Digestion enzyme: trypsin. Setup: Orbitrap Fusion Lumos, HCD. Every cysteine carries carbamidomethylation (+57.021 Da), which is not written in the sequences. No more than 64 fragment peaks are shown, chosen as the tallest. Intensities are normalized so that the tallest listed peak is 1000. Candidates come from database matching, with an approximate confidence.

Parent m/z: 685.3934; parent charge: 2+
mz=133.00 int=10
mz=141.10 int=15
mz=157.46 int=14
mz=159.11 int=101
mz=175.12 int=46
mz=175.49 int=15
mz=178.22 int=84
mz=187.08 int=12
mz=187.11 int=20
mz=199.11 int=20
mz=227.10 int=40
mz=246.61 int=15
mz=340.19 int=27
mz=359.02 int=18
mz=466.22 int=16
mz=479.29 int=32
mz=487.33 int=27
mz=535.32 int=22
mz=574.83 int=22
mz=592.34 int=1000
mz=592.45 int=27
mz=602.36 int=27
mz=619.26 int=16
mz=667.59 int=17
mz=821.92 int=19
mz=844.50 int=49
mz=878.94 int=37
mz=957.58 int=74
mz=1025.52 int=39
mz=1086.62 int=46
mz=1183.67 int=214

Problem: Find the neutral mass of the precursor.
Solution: In daltons, 1368.772, from (m/z − 1.00728) × 2.

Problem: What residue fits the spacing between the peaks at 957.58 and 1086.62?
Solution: Gap: 129.04 | Match: glutamate (E) | Residue mass: 129.04

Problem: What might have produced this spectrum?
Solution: SVPELK(+114.04)DALKR (99%)

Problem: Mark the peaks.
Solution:
- 159.11: a2
- 175.12: y1
- 187.11: b2
- 199.11: internal PE-CO
- 227.10: internal PE
- 479.29: y7 2+
- 487.33: y4
- 592.34: y9 2+
- 602.36: y5
- 844.50: y6
- 957.58: y7
- 1086.62: y8
- 1183.67: y9

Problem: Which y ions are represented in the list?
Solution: y1, y4, y5, y6, y7, y8 and y9.

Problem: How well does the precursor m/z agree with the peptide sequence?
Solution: Calculation gives m/z 685.3935, hence an error of -0.2 ppm.

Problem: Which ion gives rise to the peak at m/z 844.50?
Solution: m/z 844.50 = y6; the last 6 residues (KDALKR), charge 1+.

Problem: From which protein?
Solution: Ubiquitin carboxyl-terminal hydrolase 14 (USP14, P54578), residues 125 to 135.